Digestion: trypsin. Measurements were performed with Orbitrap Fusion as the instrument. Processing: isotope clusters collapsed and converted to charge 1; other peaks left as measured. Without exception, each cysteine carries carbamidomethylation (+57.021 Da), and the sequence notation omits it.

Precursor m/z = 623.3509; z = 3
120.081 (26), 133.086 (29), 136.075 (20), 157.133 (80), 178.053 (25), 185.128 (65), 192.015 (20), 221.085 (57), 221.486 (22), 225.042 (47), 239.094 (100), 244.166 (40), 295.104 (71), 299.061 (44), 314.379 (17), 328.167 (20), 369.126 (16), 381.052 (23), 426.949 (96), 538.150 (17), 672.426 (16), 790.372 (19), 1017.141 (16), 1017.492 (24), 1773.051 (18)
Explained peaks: 244.166 is y2, 790.372 is y7, 1017.492 is y10, 185.128 is b2, 157.133 is a2, 328.167 is internal PVM
Top hit: ALLPVMLLGAVSAEQMPK
Reliability: toss-up, 60%
Precursor neutral mass: 1867.031 Da